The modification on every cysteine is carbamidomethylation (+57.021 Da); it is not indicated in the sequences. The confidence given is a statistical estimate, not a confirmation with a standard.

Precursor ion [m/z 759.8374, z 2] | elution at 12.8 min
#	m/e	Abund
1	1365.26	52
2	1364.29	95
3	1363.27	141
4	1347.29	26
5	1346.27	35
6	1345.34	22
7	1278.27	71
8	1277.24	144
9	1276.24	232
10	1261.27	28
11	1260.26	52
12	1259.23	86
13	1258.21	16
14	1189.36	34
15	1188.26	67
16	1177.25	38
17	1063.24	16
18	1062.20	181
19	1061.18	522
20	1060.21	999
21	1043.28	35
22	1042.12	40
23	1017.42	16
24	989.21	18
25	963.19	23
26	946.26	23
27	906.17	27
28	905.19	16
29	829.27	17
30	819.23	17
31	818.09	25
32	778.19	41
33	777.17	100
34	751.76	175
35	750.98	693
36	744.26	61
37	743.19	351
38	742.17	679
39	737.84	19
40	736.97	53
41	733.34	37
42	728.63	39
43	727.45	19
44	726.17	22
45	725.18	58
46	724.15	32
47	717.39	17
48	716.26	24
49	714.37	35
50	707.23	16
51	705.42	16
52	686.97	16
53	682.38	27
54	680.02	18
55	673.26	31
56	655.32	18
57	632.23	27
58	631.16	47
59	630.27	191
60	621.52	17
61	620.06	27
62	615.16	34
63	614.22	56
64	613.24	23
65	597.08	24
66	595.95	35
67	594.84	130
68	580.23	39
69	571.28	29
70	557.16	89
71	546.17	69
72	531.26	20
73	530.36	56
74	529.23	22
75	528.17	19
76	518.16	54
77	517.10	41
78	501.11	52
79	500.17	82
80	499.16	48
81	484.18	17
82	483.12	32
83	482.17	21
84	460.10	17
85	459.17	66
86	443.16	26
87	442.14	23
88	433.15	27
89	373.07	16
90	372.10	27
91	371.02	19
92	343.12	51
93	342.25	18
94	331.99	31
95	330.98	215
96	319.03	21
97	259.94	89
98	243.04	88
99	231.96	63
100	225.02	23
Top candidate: CVAKPGESCSTVSH
ID confidence: near certain
Other possibilities: none close
Mods: only the fixed ones
Precursor mass error: -0.0 ppm
Matched intensity: 68%
Bond coverage: 10 of 13
Protein: Prostate and testis expressed protein 4 (Pate4, Q09098)
Protein positions: 44-57
Observed mass: 1517.660 Da
Peptide ends: one end was not made by the enzyme
Residues whose order the peaks leave open: C1-V2, S8-S10
Fragment matches:
225.02	y2-H2O
231.96	a2
243.04	y2
259.94	b2
330.98	b3
442.14	b4-NH3
443.16	y4
459.17	b4
460.10	b4 13C
594.84	y11^2
613.24	b6
630.27	y12^2
724.15	b7-H2O
725.18	b7-NH3
726.17	b7-NH3 13C
742.17	b7
743.19	b7 13C
750.98	p-H2O^2
777.17	y7
778.19	y7 13C
906.17	y8
963.19	y9
1060.21	y10
1061.18	y10 13C
1177.25	b11
1188.26	y11
1189.36	y11 13C
1259.23	y12 or b12-NH3
1276.24	b12
1277.24	b12 13C
1345.34	b13-H2O
1363.27	b13
1364.29	b13 13C

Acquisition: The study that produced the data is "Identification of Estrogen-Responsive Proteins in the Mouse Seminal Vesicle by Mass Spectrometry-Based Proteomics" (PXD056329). The sample was obtained from Mus musculus. Recorded for this sample: strain: CD-1; material: seminal vesicle; health: orchidectomized; treatment: vehicle (corn oil); time: 5 days daily injection, 24 h after last dose. Digest: trypsin. The instrument used was LTQ Orbitrap Velos. Fragment tolerance: 0.5 m/z.